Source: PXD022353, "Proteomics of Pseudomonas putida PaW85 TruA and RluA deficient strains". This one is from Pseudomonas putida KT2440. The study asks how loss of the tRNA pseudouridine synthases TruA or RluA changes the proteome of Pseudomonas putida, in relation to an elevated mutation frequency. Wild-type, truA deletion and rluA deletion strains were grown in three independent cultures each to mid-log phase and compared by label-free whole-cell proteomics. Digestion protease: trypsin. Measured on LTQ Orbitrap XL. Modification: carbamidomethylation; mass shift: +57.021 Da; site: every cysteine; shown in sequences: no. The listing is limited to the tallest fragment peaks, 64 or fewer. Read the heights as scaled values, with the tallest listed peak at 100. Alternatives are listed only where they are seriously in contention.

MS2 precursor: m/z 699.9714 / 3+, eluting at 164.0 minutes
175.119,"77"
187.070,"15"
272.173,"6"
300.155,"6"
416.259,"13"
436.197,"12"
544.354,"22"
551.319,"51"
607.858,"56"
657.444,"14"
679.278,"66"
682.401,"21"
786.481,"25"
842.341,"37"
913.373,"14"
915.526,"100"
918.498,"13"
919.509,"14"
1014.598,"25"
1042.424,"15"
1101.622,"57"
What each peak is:
- 175.12: y1 +R
- 436.20: y3 +TC
- 679.28: y6 +GAD
- 842.34: y7 +Y
- 913.37: y8 +A
- 1042.42: y9 +E
Peptide: NNGVDPQSMIEAYGADTCR 0.90
Modifications: only the fixed ones
Elemental formula: C84H132N26O33S2
Theoretical neutral mass: 2096.8892 Da
Intensity explained: 34%
Backbone bonds with an ion: 6 of 18
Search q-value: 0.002
Organism: Pseudomonas putida
Measured neutral mass: 2096.892 Da